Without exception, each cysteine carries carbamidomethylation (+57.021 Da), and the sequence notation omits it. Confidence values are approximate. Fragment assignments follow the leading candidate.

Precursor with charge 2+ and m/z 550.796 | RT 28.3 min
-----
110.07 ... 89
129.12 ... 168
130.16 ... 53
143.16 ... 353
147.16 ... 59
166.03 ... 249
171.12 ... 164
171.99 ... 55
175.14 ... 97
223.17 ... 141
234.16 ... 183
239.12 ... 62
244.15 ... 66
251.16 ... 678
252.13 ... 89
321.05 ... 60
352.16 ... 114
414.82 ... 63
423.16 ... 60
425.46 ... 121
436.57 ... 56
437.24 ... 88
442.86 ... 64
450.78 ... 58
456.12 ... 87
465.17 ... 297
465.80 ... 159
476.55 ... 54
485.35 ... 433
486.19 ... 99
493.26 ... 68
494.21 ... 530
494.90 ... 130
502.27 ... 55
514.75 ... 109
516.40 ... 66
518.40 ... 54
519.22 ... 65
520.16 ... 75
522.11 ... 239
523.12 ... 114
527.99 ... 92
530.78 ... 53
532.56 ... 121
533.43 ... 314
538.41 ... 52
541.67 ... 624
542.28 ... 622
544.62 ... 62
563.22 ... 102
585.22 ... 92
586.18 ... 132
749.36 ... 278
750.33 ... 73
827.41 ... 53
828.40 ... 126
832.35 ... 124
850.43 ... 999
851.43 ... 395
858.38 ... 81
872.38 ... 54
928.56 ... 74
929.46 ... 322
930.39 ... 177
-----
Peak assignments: 850.43 [y(7)] | 251.16 [b(2)] | 541.67 [precursor-H2O++] | 494.21 [y(8)++] | 851.43 [y(7) isotope] | 749.36 [y(6)] | 129.12 [y(1)-H2O] | 223.17 [a(2)] | 832.35 [y(7)-H2O] | 352.16 [b(3)] | 563.22 [y(4)] | 110.07 [imm H] | 520.16 [b(5)-H2O] | 750.33 [y(6) isotope] | 147.16 [y(1)] | 538.41 [b(5)]
Candidates, best first:
1. IHTGERPYK (prob. 75%)
2. IHTGEKPYR (prob. 5%)
Precursor neutral mass: 1099.577 Da

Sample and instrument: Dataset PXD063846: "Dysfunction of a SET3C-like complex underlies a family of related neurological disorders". Species: Mus musculus. Proteins were cut into peptides with trypsin. Note that fragmentation was by HCD. Expect fragment mass errors of up to 0.5 m/z.